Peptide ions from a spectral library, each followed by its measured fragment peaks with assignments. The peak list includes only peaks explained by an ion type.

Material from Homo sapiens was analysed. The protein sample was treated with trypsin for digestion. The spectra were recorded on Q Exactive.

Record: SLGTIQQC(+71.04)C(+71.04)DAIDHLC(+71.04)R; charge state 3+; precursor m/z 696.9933
60.04	4	a1
74.06	5	imm T
84.04	9	imm Q-NH3
86.10	100	imm L/I
101.07	17	imm Q
110.07	14	imm H
173.13	83	a2
175.12	18	y1
201.12	31	b2
240.13	3	b3-H2O
254.15	10	internal-LGT-H2O
258.14	9	b3
272.16	4	internal-LGT
300.16	4	y4^2
341.18	14	b4-H2O
349.16	7	y2
359.19	9	b4
449.73	3	y7^2
454.27	3	b5-H2O
462.25	5	y3
594.27	4	y9^2
599.31	9	y4
714.33	11	y5
1361.57	11	y10
1471.61	12	y11-H2O
1599.69	8	y12-H2O
1600.67	15	y12-NH3
Certainty: 0.99

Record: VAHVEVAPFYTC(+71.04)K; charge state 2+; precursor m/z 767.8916
70.07	44	imm P
72.08	32	imm V
74.06	7	imm T
84.04	9	imm E-H2O
84.08	19	imm K-NH3
102.05	9	imm E
110.07	100	imm H
120.08	29	imm F
129.10	26	y1-H2O
130.09	11	y1-NH3
136.08	27	imm Y
147.11	31	y1
268.16	23	internal-VAP
290.16	8	b3-H2O
308.17	94	b3
321.16	26	y2
379.24	8	a4
407.24	19	b4
422.20	17	y3
437.21	6	internal-AHVE
536.28	24	b5
585.27	7	y4
635.35	5	b6
706.38	9	b7
829.38	10	y6
1364.66	14	y11
Certainty: 0.99